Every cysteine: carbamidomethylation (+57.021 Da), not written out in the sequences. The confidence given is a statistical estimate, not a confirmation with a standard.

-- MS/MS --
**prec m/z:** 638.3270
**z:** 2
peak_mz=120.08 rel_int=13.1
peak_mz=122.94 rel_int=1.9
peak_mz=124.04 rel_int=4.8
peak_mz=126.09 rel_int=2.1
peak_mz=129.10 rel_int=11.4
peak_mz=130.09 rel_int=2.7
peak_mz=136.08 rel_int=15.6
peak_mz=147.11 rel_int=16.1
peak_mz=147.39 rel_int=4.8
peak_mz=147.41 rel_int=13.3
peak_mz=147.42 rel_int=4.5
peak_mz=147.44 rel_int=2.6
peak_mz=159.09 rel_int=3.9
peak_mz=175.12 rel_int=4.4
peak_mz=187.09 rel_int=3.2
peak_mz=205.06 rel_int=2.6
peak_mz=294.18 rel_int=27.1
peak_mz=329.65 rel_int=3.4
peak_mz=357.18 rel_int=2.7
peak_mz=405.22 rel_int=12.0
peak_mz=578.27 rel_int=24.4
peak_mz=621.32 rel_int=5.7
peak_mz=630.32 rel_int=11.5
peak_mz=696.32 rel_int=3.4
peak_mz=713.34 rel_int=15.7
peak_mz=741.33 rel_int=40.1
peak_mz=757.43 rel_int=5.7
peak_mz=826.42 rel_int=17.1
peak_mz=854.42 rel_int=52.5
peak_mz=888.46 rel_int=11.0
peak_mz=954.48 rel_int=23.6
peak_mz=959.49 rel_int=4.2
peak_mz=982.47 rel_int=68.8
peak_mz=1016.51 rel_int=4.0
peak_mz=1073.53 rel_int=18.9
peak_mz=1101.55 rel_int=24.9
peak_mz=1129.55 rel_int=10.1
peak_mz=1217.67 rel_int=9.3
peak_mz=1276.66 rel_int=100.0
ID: RGSYNYLQFK
Reliability: almost certain
Modifications: none; Molecular formula: C59H86N16O16; Error: -1.0 ppm; Cleavages seen: 5 of 9; Observed mass: 1274.639 Da
Fragment annotation:
120.08	imm(F)
129.10	y1-H2O
130.09	y1-NH3
136.08	imm(Y)
147.11	y1
294.18	y2
405.22	y3-NH3
578.27	b5
713.34	a6
741.33	b6
826.42	a7
854.42	b7
954.48	a8
982.47	b8
1101.55	y9-H2O
1129.55	b9

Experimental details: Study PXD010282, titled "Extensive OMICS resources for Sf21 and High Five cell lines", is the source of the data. Organisms in this study: Spodoptera frugiperda and Trichoplusia ni. Sample details: strain: High Five; material: cells; extract: tryptic peptides, high pH reversed-phase prefractionated; method: MaxQuant Andromeda peak list, HCD FTMS. Protein digestion was performed with trypsin. Peaks come from MaxQuant's processed lists, in which most multiply charged fragments are given as 1+.